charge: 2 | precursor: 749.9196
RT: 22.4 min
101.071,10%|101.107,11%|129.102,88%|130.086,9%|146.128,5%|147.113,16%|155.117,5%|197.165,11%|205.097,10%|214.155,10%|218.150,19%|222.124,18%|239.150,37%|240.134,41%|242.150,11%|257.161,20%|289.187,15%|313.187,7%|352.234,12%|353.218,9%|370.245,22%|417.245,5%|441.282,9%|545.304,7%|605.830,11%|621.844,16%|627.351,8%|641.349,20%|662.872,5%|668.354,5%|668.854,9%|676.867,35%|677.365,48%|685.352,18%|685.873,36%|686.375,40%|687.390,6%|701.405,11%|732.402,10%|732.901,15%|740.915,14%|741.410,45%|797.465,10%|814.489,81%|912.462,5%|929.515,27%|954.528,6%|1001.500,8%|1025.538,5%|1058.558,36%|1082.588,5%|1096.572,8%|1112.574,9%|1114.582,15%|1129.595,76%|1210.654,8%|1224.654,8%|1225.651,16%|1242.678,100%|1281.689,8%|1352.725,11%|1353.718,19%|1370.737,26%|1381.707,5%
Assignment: KQLAEDLRQQAAK
P(correct): 99%
Modified residues: none
Elemental formula: C63H111N21O21
Theoretical neutral mass: 1497.8263 Da
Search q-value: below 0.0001
Protein's organism: Prevotella intermedia
Precursor neutral mass: 1497.825 Da
Order not fixed by the main ion series: none
Peak identities:
101.071,10% (Q immonium)|101.107,11% (a1)|129.102,88% (y1-H2O)|130.086,9% (y1-NH3)|146.128,5% (n/a)|147.113,16% (y1)|155.117,5% (n/a)|197.165,11% (n/a)|205.097,10% (n/a)|214.155,10% (int. QL-CO)|218.150,19% (y2)|222.124,18% (n/a)|239.150,37% (b2-H2O)|240.134,41% (b2-NH3)|242.150,11% (int. QL)|257.161,20% (b2)|289.187,15% (y3)|313.187,7% (int. QLA)|352.234,12% (b3-H2O)|353.218,9% (b3-NH3)|370.245,22% (b3)|417.245,5% (y4)|441.282,9% (b4)|545.304,7% (y5)|605.830,11% (b10++)|621.844,16% (y11++)|627.351,8% (n/a)|641.349,20% (b11++)|662.872,5% (n/a)|668.354,5% (b12-NH3++)|668.854,9% (n/a)|676.867,35% (b12++)|677.365,48% (y12-NH3++)|685.352,18% (b6)|685.873,36% (y12++)|686.375,40% (y12++ isotope)|687.390,6% (n/a)|701.405,11% (y6)|732.402,10% (n/a)|732.901,15% (n/a)|740.915,14% (prec-H2O++)|741.410,45% (prec-NH3++)|797.465,10% (y7-NH3)|814.489,81% (y7)|912.462,5% (n/a)|929.515,27% (y8)|954.528,6% (b8)|1001.500,8% (n/a)|1025.538,5% (n/a)|1058.558,36% (y9)|1082.588,5% (b9)|1096.572,8% (n/a)|1112.574,9% (y10-NH3)|1114.582,15% (n/a)|1129.595,76% (y10)|1210.654,8% (b10)|1224.654,8% (n/a)|1225.651,16% (y11-NH3)|1242.678,100% (y11)|1281.689,8% (b11)|1352.725,11% (b12)|1353.718,19% (y12-NH3)|1370.737,26% (y12)|1381.707,5% (n/a)

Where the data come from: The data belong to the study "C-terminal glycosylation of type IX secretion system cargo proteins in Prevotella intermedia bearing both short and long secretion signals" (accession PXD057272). The origin of the sample is Prevotella intermedia ATCC 25611 = DSM 20706. Conditions of this sample: strain: ATCC 25611; medium: brain-heart infusion and tryptic soy broth with hemin, vitamin K and cysteine; time: 24 h growth. The peptides come from proteins digested with trypsin. What were the spectra measured on? Orbitrap Fusion Lumos.